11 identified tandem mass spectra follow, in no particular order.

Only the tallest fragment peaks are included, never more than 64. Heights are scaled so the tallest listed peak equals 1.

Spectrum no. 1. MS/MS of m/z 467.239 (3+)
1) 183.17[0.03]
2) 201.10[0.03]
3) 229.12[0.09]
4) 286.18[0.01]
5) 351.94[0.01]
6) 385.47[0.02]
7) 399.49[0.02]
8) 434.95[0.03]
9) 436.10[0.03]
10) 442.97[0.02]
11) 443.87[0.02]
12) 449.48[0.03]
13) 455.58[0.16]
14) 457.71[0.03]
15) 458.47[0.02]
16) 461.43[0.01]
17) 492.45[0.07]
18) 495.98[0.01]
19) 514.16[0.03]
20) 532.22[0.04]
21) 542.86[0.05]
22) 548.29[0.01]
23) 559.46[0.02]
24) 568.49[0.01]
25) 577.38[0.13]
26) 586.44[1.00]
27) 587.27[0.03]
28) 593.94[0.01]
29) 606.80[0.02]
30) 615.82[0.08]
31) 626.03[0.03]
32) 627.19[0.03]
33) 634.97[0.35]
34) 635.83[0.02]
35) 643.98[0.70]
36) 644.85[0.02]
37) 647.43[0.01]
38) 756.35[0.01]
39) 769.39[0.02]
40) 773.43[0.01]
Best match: IDSTLNELEHTK, near certain, 99%
Annotation:
201.10 a2
229.12 b2
492.45 y8++
514.16 y4
542.86 y9++
586.44 y10++
634.97 y11-H2O++
643.98 y11++

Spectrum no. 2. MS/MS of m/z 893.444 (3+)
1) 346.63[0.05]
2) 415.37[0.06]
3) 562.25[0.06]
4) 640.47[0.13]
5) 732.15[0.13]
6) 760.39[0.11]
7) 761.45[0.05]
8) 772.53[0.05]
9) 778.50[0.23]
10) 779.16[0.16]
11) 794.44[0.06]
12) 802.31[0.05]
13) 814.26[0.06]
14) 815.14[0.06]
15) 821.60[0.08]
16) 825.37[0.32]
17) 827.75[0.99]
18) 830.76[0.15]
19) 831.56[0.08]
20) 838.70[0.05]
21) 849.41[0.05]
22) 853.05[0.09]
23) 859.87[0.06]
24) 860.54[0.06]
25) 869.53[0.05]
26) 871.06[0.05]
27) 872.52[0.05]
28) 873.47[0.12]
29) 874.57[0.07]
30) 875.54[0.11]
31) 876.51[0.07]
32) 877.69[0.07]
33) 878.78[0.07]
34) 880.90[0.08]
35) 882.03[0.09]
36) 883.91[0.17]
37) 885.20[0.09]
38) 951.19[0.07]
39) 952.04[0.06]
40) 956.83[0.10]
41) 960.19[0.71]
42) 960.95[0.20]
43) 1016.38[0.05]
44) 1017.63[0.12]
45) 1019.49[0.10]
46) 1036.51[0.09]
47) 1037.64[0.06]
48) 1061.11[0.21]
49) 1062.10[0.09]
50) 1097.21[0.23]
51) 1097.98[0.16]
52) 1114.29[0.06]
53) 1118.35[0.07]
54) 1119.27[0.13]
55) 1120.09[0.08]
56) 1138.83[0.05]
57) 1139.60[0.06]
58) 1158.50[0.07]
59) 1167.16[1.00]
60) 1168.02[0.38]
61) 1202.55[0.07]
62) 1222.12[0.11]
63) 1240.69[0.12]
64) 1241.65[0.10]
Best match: TPFPDSDPFGGLFYTGPNKPGTPLR, very likely, 90%
Annotation:
640.47 y6
760.39 b7
761.45 b7 isotope
778.50 y22+++
827.75 y23+++
960.19 y18++
1017.63 y19++
1036.51 y10
1037.64 y10 isotope
1061.11 y20++
1097.21 b21++
1167.16 y22++
1240.69 y23++

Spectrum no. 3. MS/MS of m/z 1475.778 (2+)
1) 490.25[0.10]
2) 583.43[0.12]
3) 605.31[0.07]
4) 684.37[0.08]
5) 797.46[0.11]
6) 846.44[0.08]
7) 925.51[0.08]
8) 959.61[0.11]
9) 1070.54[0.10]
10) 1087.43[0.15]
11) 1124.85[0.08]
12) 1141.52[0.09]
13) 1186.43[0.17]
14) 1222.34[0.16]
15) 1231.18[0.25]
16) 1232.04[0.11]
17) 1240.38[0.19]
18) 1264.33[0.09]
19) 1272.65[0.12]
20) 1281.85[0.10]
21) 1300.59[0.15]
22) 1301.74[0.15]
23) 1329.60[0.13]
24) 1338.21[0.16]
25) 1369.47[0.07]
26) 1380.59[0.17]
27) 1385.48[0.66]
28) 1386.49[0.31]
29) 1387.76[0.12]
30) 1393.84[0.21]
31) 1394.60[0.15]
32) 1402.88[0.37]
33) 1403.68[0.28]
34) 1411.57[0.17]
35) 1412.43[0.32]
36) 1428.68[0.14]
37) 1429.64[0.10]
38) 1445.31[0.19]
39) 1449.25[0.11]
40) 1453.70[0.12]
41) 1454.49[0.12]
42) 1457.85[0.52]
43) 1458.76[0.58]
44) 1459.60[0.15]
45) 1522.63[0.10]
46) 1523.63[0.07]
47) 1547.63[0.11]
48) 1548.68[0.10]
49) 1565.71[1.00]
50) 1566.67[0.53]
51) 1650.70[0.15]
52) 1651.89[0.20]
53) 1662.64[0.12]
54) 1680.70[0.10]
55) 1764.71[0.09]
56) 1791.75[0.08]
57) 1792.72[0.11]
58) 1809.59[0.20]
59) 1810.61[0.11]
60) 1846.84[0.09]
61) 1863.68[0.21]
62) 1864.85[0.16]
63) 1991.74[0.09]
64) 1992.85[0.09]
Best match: TLKEIVIQSEEDHKNVQLLQDTLEK, very likely, 90%
Annotation:
490.25 y4
605.31 y5
684.37 b6
797.46 b7
846.44 y7
925.51 b8
1087.43 y9
1124.85 y19-H2O++
1141.52 b10
1186.43 y10
1231.18 b21++ or y21-H2O++
1300.59 y11
1301.74 y11 isotope
1338.21 b23++
1385.48 b12
1386.49 b12 isotope
1402.88 b24++
1411.57 y12-NH3
1428.68 y12
1429.64 y12 isotope
1522.63 b13
1523.63 b13 isotope
1547.63 y13-H2O
1548.68 y13-H2O isotope
1565.71 y13
1566.67 y13 isotope
1650.70 b14
1662.64 y14-H2O
1680.70 y14
1764.71 b15
1791.75 y15-H2O
1792.72 y15-NH3
1809.59 y15
1810.61 y15 isotope
1846.84 b16-NH3
1863.68 b16
1864.85 b16 isotope
1991.74 b17
1992.85 b17 isotope

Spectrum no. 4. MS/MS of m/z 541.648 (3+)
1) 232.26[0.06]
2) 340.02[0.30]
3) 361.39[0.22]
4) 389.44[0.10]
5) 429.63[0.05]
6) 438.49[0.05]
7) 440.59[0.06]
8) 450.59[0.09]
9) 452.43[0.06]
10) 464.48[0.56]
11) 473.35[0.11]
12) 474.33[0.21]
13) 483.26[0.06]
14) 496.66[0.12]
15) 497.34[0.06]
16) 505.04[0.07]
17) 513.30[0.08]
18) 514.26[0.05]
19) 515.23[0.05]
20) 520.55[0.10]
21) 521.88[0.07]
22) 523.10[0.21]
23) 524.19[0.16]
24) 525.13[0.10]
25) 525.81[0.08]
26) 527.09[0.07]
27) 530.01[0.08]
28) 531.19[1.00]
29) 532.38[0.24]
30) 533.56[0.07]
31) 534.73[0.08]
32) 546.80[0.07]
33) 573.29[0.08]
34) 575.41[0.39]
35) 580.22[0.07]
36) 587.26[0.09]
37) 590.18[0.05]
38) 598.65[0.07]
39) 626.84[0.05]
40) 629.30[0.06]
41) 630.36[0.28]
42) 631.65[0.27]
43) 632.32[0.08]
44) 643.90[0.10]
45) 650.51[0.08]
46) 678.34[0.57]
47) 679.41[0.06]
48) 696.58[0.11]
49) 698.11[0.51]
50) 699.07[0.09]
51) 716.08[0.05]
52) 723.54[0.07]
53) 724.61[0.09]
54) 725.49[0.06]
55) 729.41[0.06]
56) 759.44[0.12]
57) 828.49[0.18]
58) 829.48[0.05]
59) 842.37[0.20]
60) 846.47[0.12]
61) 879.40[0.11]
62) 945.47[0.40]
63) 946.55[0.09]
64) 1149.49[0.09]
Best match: [Gln->pyro-Glu]-QLVKPPISVFGLEGR, near certain, 99%
Annotation:
232.26 y2
340.02 y6++
361.39 y3
389.44 y7++
452.43 b4
464.48 b9-H2O++
473.35 b9++
474.33 y4
513.30 y5-H2O
531.19 y5
532.38 y5 isotope
546.80 b10++
575.41 b11++
629.30 b6-NH3
631.65 b12++
650.51 y12++
678.34 y6
679.41 y6 isotope
696.58 b13++
759.44 b7
828.49 b8-H2O
846.47 b8
945.47 b9
946.55 b9 isotope
1149.49 b11

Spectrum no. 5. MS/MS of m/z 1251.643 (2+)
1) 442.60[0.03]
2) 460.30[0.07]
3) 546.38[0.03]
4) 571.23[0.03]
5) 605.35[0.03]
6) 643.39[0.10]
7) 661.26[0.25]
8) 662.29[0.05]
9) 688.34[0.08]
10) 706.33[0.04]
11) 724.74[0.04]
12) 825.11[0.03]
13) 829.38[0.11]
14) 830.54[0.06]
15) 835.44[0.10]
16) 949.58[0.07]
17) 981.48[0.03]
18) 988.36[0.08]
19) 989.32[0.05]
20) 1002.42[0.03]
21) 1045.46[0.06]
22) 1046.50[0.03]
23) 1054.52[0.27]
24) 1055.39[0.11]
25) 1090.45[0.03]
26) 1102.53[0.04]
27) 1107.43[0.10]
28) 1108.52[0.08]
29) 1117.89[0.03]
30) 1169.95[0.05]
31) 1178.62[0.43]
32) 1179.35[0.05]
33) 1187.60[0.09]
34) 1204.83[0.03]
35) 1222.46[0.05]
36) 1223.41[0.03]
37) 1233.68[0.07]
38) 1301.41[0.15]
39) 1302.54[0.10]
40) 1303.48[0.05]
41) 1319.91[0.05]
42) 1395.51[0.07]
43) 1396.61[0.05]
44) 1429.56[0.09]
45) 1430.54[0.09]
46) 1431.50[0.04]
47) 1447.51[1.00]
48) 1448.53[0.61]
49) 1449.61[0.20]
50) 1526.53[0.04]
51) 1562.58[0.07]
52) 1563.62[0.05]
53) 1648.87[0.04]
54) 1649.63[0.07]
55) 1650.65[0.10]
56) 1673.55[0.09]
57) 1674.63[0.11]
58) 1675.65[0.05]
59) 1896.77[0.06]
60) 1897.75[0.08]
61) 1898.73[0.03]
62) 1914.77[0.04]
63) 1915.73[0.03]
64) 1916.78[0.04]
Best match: [Gln->pyro-Glu]-QGLLPLTFSDPKDYDKIQPTDK, near certain, 99%
Annotation:
571.23 y5-NH3
605.35 b6
688.34 b7-H2O
706.33 b7
829.38 y7
830.54 y7 isotope
835.44 b8-H2O
1054.52 y18++
1055.39 b10
1090.45 y9-NH3
1107.43 y9
1108.52 y9 isotope
1178.62 b21++
1222.46 y10
1223.41 y10 isotope
1395.51 b13
1396.61 b13 isotope
1429.56 y12-H2O
1447.51 y12
1448.53 y12 isotope
1562.58 y13
1563.62 y13 isotope
1649.63 y14
1673.55 b15
1674.63 b15 isotope
1896.77 b17-H2O
1914.77 b17
1915.73 b17 isotope

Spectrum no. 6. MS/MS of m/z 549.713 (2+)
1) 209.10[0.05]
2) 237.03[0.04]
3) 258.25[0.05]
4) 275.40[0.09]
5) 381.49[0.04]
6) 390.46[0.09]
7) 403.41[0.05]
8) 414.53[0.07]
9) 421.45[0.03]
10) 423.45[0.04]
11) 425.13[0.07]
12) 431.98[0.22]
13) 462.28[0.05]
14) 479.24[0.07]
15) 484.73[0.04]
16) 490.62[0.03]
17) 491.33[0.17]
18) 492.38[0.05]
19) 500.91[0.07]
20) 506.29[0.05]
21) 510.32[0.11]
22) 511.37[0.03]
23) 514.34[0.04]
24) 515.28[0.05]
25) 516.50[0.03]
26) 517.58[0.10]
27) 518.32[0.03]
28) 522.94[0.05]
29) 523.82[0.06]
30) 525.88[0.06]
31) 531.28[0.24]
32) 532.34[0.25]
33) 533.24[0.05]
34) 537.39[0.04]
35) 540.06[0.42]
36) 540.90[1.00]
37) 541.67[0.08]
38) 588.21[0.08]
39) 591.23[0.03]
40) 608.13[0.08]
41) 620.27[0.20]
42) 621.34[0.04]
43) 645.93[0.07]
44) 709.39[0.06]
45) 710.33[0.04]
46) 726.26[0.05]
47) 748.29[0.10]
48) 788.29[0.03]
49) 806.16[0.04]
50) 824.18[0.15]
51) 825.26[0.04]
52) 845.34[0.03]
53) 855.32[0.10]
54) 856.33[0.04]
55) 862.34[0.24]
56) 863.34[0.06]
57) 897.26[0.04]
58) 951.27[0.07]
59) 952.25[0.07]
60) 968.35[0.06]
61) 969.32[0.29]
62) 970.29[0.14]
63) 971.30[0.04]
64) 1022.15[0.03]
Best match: SC[Methylthio]NQETDQK, near certain, 99%
Annotation:
237.03 b2
431.98 y7++
479.24 b4
491.33 y4
492.38 y4 isotope
540.90 prec-H2O++
608.13 b5
620.27 y5
621.34 y5 isotope
748.29 y6
806.16 b7-H2O
824.18 b7
825.26 b7 isotope
845.34 y7-NH3
862.34 y7
863.34 y7 isotope
952.25 b8

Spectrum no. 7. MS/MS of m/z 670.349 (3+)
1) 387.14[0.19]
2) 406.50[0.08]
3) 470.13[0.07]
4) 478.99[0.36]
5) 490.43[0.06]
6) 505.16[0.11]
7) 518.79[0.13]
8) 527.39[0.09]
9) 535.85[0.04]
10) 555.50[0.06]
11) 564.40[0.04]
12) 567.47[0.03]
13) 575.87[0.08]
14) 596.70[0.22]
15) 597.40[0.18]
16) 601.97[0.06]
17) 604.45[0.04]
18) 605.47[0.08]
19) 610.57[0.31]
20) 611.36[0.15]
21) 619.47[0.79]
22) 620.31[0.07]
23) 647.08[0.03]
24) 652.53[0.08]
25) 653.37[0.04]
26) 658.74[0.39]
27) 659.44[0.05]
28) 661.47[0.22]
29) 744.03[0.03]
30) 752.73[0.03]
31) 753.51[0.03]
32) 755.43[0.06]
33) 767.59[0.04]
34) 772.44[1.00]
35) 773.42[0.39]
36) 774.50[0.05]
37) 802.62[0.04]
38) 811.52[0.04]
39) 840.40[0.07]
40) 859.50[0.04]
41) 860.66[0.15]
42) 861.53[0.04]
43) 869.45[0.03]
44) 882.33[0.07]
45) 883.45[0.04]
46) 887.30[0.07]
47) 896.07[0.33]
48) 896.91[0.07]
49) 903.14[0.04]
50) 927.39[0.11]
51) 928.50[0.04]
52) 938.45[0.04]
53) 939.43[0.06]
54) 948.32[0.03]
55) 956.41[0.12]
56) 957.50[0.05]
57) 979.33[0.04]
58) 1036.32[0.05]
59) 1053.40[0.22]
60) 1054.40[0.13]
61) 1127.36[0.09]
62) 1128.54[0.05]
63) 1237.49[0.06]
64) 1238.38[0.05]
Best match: AFAGEGHVLGNPSPAVVGTTK, very likely, 90%
Annotation:
387.14 y8++
478.99 y10++
505.16 y5
527.39 b11++
535.85 y11++
564.40 y12++
575.87 b12++
604.45 y6
610.57 b13-H2O++ or b13-NH3++
619.47 b13++
658.74 b14-H2O++
661.47 y14-H2O++
752.73 b16++
772.44 y8
773.42 y8 isotope
859.50 y9
860.66 y18++
882.33 b9
883.45 b9 isotope
896.07 y19++
956.41 y10
957.50 y10 isotope
1053.40 b11
1054.40 b11 isotope
1127.36 y12
1128.54 y12 isotope
1237.49 b13
1238.38 b13 isotope

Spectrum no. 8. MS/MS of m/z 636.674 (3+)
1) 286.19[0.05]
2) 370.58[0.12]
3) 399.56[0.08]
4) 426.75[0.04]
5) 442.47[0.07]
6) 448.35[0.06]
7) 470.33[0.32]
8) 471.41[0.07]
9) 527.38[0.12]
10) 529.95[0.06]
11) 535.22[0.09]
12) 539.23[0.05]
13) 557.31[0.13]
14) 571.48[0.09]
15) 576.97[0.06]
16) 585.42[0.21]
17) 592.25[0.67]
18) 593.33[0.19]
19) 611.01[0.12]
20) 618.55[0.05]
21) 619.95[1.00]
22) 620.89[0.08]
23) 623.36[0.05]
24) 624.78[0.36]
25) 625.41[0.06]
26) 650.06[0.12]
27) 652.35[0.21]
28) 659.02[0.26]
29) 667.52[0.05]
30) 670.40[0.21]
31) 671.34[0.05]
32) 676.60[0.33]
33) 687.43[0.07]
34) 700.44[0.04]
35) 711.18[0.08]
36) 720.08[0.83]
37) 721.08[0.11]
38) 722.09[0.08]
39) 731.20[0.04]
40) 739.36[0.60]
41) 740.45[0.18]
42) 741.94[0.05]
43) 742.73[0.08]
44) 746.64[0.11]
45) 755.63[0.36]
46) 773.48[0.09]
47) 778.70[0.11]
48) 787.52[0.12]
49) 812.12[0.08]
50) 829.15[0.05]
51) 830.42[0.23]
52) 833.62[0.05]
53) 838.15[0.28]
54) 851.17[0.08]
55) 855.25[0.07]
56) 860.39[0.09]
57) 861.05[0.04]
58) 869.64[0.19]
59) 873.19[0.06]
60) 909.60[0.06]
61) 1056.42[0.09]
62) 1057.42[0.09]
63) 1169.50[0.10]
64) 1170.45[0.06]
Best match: GLDLASIGQGSGLFGSITSK, near certain, 99%
Annotation:
286.19 b3
426.75 y8++
448.35 y4
470.33 b5
471.41 b5 isotope
527.38 y11++
535.22 y5
539.23 b6-H2O
557.31 b6
585.42 b13++
592.25 y6
593.33 y6 isotope
611.01 y13-H2O++
619.95 y13++
650.06 b14-H2O++
652.35 b7-H2O
659.02 b14++
667.52 y14-H2O++
670.40 b7
671.34 b7 isotope
676.60 y14++
687.43 b15++
720.08 y15++
739.36 y7
740.45 y7 isotope
746.64 y16-H2O++
755.63 y16++
778.70 b17-H2O++
787.52 b17++
812.12 y17++
829.15 b18-H2O++
838.15 b18++
869.64 y18++
909.60 y9
1056.42 b12
1169.50 b13
1170.45 b13 isotope

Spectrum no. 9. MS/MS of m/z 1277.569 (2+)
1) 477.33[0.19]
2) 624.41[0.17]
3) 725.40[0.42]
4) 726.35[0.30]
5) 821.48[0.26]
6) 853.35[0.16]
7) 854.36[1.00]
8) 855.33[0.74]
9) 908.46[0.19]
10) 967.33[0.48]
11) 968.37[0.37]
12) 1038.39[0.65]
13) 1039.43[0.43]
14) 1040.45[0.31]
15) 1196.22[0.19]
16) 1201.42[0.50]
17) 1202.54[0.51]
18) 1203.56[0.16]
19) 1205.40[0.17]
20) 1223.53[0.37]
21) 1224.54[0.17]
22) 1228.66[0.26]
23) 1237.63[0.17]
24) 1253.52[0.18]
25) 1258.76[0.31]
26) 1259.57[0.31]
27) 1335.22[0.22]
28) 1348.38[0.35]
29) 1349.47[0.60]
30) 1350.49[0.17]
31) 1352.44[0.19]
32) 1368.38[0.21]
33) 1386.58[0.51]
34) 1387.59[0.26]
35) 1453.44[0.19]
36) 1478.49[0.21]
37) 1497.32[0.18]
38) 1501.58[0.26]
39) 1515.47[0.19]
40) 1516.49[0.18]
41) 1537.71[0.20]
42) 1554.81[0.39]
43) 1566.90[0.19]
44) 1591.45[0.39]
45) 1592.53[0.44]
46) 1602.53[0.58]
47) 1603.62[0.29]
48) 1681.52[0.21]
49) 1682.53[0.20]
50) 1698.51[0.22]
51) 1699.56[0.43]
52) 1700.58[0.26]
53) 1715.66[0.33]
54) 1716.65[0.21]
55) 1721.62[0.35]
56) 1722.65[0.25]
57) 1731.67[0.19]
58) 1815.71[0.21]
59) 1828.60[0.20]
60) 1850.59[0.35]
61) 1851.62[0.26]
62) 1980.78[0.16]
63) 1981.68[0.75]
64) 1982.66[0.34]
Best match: VVGC[Methylthio]SC[Methylthio]VVITDYGEESPALDHLR, very likely, 90%
Annotation:
821.48 y7
908.46 y8
1205.40 y11-H2O
1223.53 y11
1224.54 y11 isotope
1386.58 y12
1387.59 y12 isotope
1501.58 y13
1602.53 y14
1603.62 y14 isotope
1715.66 y15
1716.65 y15 isotope

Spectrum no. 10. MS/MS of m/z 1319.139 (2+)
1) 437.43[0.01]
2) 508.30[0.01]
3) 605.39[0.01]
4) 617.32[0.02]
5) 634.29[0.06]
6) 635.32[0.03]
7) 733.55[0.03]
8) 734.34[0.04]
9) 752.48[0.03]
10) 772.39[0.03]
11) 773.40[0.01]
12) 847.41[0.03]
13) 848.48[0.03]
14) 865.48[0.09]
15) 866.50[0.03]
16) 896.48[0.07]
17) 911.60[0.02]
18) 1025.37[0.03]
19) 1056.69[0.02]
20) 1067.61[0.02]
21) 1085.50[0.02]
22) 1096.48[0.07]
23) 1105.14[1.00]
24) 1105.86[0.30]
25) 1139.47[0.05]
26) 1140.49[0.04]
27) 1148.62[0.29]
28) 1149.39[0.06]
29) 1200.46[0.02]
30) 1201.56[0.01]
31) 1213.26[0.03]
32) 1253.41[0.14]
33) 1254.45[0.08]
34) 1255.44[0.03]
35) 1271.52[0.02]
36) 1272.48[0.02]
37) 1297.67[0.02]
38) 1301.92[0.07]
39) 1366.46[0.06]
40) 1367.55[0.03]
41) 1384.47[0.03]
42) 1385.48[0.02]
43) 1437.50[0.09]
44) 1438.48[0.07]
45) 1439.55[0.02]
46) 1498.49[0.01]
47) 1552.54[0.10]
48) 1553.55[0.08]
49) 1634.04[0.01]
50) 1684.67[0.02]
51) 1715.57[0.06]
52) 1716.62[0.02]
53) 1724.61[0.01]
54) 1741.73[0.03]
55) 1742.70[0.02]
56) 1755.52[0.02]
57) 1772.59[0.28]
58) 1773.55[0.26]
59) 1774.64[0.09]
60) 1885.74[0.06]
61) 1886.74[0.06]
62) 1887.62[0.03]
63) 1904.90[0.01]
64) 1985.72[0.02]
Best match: VLESPPEIGYDALNNEYVNMIEK, near certain, 99%
Annotation:
634.29 y5
635.32 y5 isotope
734.34 b7-H2O
847.41 b8-H2O
865.48 b8
866.50 b8 isotope
896.48 y7
1025.37 y8
1056.69 y18++
1085.50 b10
1105.14 y19++
1139.47 y9
1140.49 y9 isotope
1148.62 y20++
1200.46 b11
1201.56 b11 isotope
1253.41 y10
1254.45 y10 isotope
1271.52 b12
1272.48 b12 isotope
1384.47 b13
1385.48 b13 isotope
1437.50 y12
1438.48 y12 isotope
1552.54 y13
1553.55 y13 isotope
1715.57 y14
1716.62 y14 isotope
1741.73 b16
1742.70 b16 isotope
1772.59 y15
1773.55 y15 isotope
1885.74 y16

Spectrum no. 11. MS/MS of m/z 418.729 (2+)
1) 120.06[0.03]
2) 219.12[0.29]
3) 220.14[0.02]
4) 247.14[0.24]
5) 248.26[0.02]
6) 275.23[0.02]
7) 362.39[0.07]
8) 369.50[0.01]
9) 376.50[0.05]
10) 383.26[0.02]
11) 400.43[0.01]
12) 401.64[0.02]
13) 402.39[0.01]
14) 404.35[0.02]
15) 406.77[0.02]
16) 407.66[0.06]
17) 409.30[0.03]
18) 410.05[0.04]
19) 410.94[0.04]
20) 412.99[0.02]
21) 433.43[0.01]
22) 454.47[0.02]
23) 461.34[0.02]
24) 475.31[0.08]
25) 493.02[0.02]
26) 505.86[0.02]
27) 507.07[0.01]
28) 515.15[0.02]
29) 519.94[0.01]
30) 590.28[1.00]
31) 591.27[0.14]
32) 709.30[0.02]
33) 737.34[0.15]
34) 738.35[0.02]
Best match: VFDVTAGK, near certain, 99%
Annotation:
120.06 Imm-F
219.12 a2
247.14 b2
362.39 b3
376.50 y4
461.34 b4
475.31 y5
590.28 y6
591.27 y6 isotope
737.34 y7
738.35 y7 isotope

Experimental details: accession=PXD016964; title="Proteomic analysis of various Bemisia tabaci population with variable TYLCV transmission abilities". The sample originates from Bemisia tabaci. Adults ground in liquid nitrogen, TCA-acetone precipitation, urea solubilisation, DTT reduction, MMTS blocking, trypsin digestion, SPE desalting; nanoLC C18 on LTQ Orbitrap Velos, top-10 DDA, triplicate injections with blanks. Conditions of this sample: material: whole adult insects; medium: cotton seedlings. Protease: trypsin. The experiment used LTQ Orbitrap Velos as its mass spectrometer. Expect fragment mass errors of up to 0.5 m/z.